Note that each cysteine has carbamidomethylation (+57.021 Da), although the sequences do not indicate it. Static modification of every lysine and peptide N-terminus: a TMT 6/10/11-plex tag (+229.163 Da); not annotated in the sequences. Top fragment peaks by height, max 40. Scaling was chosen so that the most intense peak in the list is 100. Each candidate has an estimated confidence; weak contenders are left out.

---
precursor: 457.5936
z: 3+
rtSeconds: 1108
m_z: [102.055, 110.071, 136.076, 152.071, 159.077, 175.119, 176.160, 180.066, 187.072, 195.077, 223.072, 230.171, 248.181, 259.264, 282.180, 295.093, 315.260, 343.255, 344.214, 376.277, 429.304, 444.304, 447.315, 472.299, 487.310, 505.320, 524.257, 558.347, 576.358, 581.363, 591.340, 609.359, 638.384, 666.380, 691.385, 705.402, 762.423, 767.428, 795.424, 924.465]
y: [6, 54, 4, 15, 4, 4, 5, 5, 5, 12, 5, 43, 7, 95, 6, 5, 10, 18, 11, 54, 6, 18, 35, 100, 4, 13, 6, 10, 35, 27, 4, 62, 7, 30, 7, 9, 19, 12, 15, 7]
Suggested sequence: IEHGEEAK
How sure: 0.99
Mods: only the fixed ones; Elemental formula: C54[13C]8H101N13[15N]2O19; Theoretical neutral mass: 1369.7607 Da; Mass error: -1.3 ppm; Cleavages seen: 7 of 7; Neutral mass: 1369.759 Da
Fragment matches: 376.277 y1, 447.315 y2, 576.358 y3, 705.402 y4, 762.423 y5, 343.255 b1, 472.299 b2, 609.359 b3, 666.380 b4, 795.424 b5, 924.465 b6, 429.304 y2-H2O, 558.347 y3-H2O, 315.260 a1, 444.304 a2, 581.363 a3, 638.384 a4, 767.428 a5, 159.077 internal GE-CO, 187.072 internal GE, 102.055 immonium E, 110.071 immonium H, 230.171 cleaved tag

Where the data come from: Sample species: Bacillus subtilis PY79. Conditions of this sample: strain: PY79; material: mature spores; extract: high pH reversed-phase peptide fraction; fraction: 1. Enzyme used for proteolysis: trypsin. Instrument: Orbitrap Fusion.